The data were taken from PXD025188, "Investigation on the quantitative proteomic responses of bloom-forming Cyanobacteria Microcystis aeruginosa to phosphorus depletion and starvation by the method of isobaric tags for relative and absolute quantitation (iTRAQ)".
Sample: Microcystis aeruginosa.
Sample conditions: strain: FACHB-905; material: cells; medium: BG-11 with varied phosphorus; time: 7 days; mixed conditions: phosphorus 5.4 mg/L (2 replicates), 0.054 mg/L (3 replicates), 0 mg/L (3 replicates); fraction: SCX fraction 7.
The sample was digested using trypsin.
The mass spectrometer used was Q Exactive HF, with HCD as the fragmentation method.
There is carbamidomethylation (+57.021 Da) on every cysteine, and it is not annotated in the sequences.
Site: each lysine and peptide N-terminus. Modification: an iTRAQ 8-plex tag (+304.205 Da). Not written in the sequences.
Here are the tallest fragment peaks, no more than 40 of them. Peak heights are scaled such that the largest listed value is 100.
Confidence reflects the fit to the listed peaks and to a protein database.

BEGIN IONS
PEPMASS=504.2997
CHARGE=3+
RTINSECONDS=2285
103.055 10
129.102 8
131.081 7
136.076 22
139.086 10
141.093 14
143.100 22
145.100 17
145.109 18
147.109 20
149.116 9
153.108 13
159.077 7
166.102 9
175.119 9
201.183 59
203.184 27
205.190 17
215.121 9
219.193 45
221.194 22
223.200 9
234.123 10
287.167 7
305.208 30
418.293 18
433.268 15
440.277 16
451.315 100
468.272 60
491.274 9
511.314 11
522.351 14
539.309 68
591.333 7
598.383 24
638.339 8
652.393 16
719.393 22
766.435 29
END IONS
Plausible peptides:
- YALNFFK: near certain, 99%
Modified residues: only the fixed ones
Error: -2.1 ppm
Intensity explained: 45%
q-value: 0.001
Protein: McnE protein (mcnE, B0JJW8)
Position in protein: 1303-1309
Residues the ladder does not order: none
Fragment annotation:
  136.076 immonium Y
  287.167 y4^3+
  305.208 intact tag
  440.277 a1
  451.315 y1
  468.272 b1
  511.314 a2
  539.309 b2
  598.383 y2
  652.393 b3
  766.435 b4